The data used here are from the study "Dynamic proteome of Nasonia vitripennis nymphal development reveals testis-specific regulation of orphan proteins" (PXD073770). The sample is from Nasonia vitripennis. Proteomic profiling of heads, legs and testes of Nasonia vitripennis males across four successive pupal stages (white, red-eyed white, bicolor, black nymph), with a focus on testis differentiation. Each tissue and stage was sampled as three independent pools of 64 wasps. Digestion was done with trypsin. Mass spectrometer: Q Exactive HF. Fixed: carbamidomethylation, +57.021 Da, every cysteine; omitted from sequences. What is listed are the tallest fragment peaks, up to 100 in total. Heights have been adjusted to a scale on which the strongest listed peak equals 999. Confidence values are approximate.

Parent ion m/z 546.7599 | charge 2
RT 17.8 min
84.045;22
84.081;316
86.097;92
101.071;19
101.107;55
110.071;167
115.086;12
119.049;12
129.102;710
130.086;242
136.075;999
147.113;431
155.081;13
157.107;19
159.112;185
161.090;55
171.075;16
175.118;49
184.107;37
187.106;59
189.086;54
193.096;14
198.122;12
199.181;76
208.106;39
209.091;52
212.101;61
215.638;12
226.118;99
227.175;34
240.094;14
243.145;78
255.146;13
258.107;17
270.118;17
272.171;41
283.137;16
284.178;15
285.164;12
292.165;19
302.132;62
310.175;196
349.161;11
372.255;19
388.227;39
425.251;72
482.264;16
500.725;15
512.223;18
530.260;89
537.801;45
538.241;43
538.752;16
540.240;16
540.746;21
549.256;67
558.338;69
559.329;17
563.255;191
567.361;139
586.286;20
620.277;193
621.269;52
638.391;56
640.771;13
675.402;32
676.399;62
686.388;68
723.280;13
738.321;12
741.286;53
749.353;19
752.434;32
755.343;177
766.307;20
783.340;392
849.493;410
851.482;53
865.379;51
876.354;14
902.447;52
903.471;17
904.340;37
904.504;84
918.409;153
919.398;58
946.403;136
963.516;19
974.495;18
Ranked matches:
1. RQYDGYYK, 99%
Modifications: none | Formula: C50H69N13O15 | Calculated mass: 1091.5036 Da | Order taken from the database: R1-Q2, Y3-D4
Fragment ions: 147.113 is y1; 310.175 is y2; 530.260 is y4; 285.164 is b2; 563.255 is b4; 620.277 is b5; 783.340 is b6; 946.403 is b7; 129.102 is y1-H2O; 130.086 is y1-NH3; 292.165 is y2-H2O; 302.132 is b5-NH3++; 766.307 is b6-NH3; 755.343 is a6; 918.409 is a7; 538.241 is precursor-NH3++; 84.045 is immonium Q-NH3; 84.081 is immonium K-NH3; 101.071 is immonium Q; 101.107 is immonium K; 136.075 is immonium Y